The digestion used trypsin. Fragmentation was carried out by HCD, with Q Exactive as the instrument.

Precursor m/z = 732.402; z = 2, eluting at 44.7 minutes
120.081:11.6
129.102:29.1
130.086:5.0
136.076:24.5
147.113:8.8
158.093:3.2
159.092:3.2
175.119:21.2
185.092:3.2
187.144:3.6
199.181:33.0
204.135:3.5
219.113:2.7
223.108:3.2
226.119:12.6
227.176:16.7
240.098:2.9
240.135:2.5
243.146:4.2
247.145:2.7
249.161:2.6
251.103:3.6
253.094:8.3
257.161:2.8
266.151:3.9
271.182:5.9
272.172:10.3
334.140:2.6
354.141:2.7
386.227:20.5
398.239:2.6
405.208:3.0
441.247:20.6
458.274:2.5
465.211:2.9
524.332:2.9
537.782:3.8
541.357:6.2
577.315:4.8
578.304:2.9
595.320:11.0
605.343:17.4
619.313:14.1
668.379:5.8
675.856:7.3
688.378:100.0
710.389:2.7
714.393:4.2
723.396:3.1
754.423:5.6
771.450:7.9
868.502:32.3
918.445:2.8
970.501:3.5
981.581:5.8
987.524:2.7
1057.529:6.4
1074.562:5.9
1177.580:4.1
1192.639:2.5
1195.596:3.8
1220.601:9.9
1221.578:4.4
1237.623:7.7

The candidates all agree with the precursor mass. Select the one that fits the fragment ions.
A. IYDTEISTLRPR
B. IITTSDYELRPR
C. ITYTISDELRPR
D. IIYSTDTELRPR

D

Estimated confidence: 90%
Annotation:
a2+: 199.181
immonium Y: 136.076
y1+: 175.119
y6++: 386.227
b2+: 227.176
y10++: 619.313
y2+: 272.172
y10-NH3+: 1220.601
y6+: 771.450
y10+: 1237.623
y11++: 675.856
y9-NH3+: 1057.529
y4+: 541.357
y9+: 1074.562
y6-NH3+: 754.423
y9++: 537.782
y8-NH3+: 970.501
y1-NH3+: 158.093
p-H2O++: 723.396
y4-NH3+: 524.332
y8+: 987.524